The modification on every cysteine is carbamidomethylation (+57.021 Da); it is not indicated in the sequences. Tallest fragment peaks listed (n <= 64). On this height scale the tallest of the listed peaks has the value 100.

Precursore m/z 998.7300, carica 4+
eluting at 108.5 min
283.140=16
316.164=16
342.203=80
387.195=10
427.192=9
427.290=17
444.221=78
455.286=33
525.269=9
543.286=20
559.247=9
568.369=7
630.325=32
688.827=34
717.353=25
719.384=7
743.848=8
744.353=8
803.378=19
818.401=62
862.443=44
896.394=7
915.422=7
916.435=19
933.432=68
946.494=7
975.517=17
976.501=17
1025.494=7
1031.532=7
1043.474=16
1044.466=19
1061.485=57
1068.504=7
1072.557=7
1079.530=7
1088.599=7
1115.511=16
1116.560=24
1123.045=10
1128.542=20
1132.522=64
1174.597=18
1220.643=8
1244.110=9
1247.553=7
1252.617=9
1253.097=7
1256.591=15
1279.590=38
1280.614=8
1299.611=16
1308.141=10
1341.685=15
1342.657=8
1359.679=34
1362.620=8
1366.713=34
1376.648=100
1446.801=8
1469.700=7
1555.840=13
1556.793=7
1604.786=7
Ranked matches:
1) ILDILGETCKSEPVKEESSELEQPFAQDTSSVGPDR isolated at M+1 - 85%
PTMs: only the fixed ones
Molecular formula: C169H272N44O65S
Theoretical neutral mass: 3989.9052 Da
Neutral mass: 3990.891 Da (M+1 peak)
Stretches of unproven order: I1-D3, G6-E12, P13-E20, L21-E22, P34-R36
Annotation: {"316.164": "internal PFA", "342.203": "b3", "387.195": "y3", "427.192": "y4-NH3", "427.290": "a4", "444.221": "y4", "455.286": "b4", "543.286": "y5", "559.247": "internal PFAQD", "568.369": "b5", "630.325": "y6", "688.827": "y13²⁺", "717.353": "y7", "743.848": "y14-H2O²⁺", "744.353": "y14-H2O²⁺ isotope", "818.401": "y8", "915.422": "y9-H2O", "933.432": "y9", "1043.474": "y10-H2O", "1044.466": "y10-NH3", "1061.485": "y10", "1123.045": "b20²⁺", "1132.522": "y11", "1244.110": "b22²⁺", "1279.590": "y12", "1308.141": "b23²⁺", "1341.685": "b12-H2O", "1342.657": "b12-NH3", "1359.679": "b12", "1376.648": "y13"}

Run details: Organism(s): Homo sapiens. Sample details: material: lymph node metastasis tissue; clinical group: metastatic melanoma; extract: tryptic peptides, SCX fractionated; method: nano-LC C18, Q Exactive top10 DDA; fraction: SCX fraction 100 mM KCl. Enzyme: trypsin. The spectra were recorded with HCD fragmentation.